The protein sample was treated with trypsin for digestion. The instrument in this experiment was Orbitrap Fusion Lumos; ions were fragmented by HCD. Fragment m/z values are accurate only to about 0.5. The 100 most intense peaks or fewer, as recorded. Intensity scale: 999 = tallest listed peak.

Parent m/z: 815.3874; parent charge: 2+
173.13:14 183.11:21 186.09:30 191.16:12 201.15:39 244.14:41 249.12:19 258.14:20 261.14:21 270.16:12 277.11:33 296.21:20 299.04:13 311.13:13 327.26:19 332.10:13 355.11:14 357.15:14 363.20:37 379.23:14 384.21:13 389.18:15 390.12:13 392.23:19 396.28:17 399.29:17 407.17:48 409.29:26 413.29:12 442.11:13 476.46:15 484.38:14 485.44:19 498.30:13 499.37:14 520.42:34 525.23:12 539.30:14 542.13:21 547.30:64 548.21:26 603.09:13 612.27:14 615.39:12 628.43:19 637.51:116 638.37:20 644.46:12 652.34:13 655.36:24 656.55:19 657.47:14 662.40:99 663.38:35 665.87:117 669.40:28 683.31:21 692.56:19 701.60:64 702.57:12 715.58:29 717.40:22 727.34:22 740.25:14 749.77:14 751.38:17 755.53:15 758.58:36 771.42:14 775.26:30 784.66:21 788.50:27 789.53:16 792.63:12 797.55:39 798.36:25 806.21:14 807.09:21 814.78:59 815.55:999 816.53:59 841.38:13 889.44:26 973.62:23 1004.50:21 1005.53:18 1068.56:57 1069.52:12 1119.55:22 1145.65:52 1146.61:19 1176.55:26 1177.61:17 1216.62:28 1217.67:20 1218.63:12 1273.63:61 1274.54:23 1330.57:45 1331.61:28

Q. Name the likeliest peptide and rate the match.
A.
* VTVGPGDDNIDGTGANK (99%)

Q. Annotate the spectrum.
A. a2 (173.13); b2-H2O (183.11); b2 (201.15); y2-NH3 (244.14); y2 (261.14); y3 (332.10); b4 (357.15); y4 (389.18); y6 (547.30); y6 iso1 (548.21); y13++ (637.51); y7 (662.40); y7 iso1 (663.38); y14++ (665.87); y15++ (715.58); y9 (889.44); y10 (1004.50); y11 (1119.55); y12 (1176.55); y12 iso1 (1177.61); y13 (1273.63); y13 iso1 (1274.54); y14 (1330.57); y14 iso1 (1331.61)

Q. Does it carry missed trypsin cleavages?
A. Zero.

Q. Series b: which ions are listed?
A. b2 and b4.

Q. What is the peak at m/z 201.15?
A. That's b2 at m/z 201.15, in other words the first 2 residues (VT), charge 1+.

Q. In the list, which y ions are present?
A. y2, y3, y4, y6, y7, y9, y10, y11, y12, y13, y14 and y15.